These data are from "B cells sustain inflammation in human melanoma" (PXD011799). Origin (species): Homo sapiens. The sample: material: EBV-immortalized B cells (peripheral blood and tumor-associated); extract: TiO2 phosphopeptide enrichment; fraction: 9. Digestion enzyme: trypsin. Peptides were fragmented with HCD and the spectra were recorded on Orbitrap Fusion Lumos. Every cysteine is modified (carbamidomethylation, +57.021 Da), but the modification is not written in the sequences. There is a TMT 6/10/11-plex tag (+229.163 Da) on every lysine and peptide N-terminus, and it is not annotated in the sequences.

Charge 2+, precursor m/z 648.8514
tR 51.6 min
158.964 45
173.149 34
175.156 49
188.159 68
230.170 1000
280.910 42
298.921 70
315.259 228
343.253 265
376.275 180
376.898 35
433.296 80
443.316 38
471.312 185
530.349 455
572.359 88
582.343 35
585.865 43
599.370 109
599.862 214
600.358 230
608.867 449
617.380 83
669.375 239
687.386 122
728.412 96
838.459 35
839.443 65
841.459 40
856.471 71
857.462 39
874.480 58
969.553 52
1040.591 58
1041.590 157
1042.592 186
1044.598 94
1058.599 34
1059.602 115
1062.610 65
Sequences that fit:
1) IQES[Phospho]PGK [0.99]
Chemical formula: C48[13C]8H96N11[15N]2O19P | Calculated mass: 1295.6892 Da | Mass error: -0.7 ppm | Intensity explained: 63% | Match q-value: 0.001 | Protein match: DNA replication licensing factor MCM2 (MCM2, P49736) | Order not fixed by the main ion series: none
Matched peaks: y1 +K = 376.28 | y2 +G = 433.30 | y3 +P = 530.35 | b1 +I = 343.25 | b2 +Q = 471.31 | b3 +E = 600.36 | y4-H3PO4 = 599.37 | y5-H3PO4 = 728.41 | y6-H3PO4 = 856.47 | b3-H2O = 582.34 | b4-H3PO4 = 669.38 | a1 = 315.26 | a2 = 443.32 | a3 = 572.36 | precursor-H3PO4²⁺ = 599.86 | tag ion = 230.17